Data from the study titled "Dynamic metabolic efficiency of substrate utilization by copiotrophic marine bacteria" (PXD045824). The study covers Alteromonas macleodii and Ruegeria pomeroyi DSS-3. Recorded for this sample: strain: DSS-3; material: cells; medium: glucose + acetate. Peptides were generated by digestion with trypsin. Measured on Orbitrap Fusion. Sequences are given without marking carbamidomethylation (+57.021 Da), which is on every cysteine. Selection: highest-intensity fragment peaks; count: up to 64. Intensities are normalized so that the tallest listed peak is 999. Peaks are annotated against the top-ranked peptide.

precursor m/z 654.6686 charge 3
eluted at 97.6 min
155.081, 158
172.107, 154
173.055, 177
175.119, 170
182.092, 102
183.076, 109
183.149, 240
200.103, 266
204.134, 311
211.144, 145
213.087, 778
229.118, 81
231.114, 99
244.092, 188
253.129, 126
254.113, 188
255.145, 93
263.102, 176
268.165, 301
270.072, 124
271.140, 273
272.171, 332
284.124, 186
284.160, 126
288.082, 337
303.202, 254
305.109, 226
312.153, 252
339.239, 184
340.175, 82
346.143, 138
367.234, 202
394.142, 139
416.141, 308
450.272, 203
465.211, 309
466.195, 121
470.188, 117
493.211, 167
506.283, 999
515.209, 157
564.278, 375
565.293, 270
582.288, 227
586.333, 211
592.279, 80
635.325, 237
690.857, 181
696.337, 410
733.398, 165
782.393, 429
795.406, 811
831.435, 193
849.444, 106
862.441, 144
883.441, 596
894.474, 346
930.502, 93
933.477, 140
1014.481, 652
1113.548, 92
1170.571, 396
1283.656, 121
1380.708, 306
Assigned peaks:
- 175.119: y1
- 272.171: y2
- 506.283: y4
- 635.325: y5
- 782.393: y6
- 883.441: y7
- 1014.481: y8
- 1113.548: y9
- 1170.571: y10
- 1283.656: y11
- 1380.708: y12
- 690.857: y12++
- 200.103: b2
- 271.140: b3
- 582.288: b6
- 849.444: b9
- 255.145: y2-NH3
- 182.092: b2-H2O
- 183.076: b2-NH3
- 253.129: b3-H2O
- 254.113: b3-NH3
- 465.211: b5-H2O
- 466.195: b5-NH3
- 564.278: b6-H2O
- 831.435: b9-H2O
- 930.502: b10-H2O
- 172.107: a2
- 183.149: int(PL-CO)
- 211.144: int(PL)
- 213.087: int(PD)
- 231.114: int(VM)
- 268.165: int(PLG)
- 284.124: int(APD)
- 312.153: int(PDV)
- 367.234: int(VPLG)
Best candidate: QAAPDVPLGVMTFEPHPR
Posterior probability: 99%
Mods: none
Error: +0.5 ppm
Cleavages seen: 13 of 17
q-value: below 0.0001
Organism: Ruegeria pomeroyi
Observed mass: 1960.984 Da
Order not shown by the fragments: Q1-A2, P4-V6, P15-H16